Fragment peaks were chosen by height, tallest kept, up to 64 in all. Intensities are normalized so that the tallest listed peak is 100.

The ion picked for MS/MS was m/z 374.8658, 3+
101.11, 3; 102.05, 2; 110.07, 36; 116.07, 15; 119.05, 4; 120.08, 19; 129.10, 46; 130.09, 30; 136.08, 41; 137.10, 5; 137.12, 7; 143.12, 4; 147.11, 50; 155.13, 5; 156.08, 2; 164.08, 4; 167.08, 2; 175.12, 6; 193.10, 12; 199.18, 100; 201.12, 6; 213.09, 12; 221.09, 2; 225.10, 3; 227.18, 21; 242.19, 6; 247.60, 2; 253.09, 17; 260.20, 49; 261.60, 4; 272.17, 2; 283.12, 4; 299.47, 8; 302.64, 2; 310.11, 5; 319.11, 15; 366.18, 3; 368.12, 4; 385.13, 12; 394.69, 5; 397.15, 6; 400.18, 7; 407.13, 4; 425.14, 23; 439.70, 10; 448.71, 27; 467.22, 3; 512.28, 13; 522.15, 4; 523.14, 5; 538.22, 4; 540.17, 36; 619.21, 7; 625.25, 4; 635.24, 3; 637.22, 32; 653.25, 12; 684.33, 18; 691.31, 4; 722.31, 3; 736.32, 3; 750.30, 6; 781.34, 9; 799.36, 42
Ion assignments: {"immonium K": 101.11, "immonium H": 110.07, "y1-H2O+": 129.10, "y1-NH3+": 130.09, "y1+": 147.11, "a2+": 199.18, "internal PD": 213.09, "internal DH-CO": 225.10, "b2+": 227.18, "y2-H2O+": 242.19, "internal DH": 253.09, "y2+": 260.20, "y8+++": 299.47, "internal GDH": 310.11, "internal HDL": 366.18, "internal DHD": 368.12, "internal PDGD": 385.13, "y7++": 400.18, "internal DGDH": 425.14, "y8-H2O++": 439.70, "y8++": 448.71, "y4+": 512.28, "internal PDGDHD": 637.22, "y6+": 684.33, "y7-H2O+": 781.34, "y7+": 799.36}
First choice: ILPDGDHDLK
ID confidence: 99%
Modifications: none | Formula: C49H79N13O17 | Calculated mass: 1121.5717 Da | Cleavages seen: 6 of 9 | Observed mass: 1121.576 Da | Stretches of unproven order: G5-D6, H7-D8

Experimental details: The biological source of the sample is Homo sapiens. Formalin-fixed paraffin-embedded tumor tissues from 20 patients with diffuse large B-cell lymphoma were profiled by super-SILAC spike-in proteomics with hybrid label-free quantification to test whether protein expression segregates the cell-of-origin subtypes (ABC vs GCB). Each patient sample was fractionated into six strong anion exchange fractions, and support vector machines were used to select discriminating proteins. The sample: material: formalin-fixed paraffin-embedded tumor tissue; clinical group: diffuse large B-cell lymphoma; mixed: patient tumor and super-SILAC cell line standard; extract: tryptic peptides, strong anion exchange fractionation. The technique used to fragment the peptides was HCD.